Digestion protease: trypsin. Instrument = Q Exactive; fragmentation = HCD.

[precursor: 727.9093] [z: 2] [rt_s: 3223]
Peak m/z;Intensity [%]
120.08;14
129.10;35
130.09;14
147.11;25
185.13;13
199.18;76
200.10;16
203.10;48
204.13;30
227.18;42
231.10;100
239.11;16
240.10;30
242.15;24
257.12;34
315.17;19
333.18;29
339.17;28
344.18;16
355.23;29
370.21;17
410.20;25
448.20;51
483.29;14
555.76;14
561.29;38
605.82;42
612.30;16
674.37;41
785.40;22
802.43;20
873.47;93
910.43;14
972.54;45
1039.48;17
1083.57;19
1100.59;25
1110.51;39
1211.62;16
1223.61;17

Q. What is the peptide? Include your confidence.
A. ILQQVAQLLDEGK
Confidence: 0.90

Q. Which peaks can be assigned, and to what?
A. 129.10 is y1-H2O, 130.09 is y1-NH3, 147.11 is y1, 199.18 is a2, 200.10 is internal AQ, 204.13 is y2, 227.18 is b2, 242.15 is internal LQ, 257.12 is internal QQ, 315.17 is y3-H2O, 333.18 is y3, 355.23 is b3, 370.21 is internal LQQ, 448.20 is y4, 483.29 is b4, 561.29 is y5, 605.82 is y11-H2O++, 674.37 is y6, 785.40 is y7-NH3, 802.43 is y7, 873.47 is y8, 972.54 is y9, 1083.57 is y10-NH3, 1100.59 is y10, 1211.62 is y11-NH3

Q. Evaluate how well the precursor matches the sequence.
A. That is an error of -6.9 ppm, since the calculated m/z is 727.9143.